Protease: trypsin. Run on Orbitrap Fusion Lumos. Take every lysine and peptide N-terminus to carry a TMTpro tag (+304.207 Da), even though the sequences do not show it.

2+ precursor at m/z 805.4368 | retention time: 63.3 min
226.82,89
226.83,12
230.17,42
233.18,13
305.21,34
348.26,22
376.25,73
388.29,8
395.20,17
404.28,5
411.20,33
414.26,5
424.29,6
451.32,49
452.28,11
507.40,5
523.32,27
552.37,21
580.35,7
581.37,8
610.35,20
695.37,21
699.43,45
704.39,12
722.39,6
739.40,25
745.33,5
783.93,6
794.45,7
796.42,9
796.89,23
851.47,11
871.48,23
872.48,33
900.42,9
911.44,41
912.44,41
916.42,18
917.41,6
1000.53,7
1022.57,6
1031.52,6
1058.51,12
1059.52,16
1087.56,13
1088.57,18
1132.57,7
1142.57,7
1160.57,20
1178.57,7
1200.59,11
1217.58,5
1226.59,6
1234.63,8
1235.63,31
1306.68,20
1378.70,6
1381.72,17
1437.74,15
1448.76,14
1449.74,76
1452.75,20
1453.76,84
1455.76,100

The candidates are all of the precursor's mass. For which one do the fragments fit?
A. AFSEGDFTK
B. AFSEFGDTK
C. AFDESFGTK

AFSEGDFTK, listed as A. Matched ions (b and y): 14 for A, 11 for B and 7 for C.

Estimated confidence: high, 99%
Peak assignments: {"cleaved tag": 305.21, "a1+": 348.26, "b1+": 376.25, "y1+": 451.32, "b2+": 523.32, "y2+": 552.37, "b3+": 610.35, "y3+": 699.43, "b4+": 739.40, "b5+": 796.42, "y5+": 871.48, "b6+": 911.44, "b6+ isotope": 912.44, "y6+": 1000.53, "b7+": 1058.51, "y7+": 1087.56, "y7+ isotope": 1088.57, "y8+": 1234.63}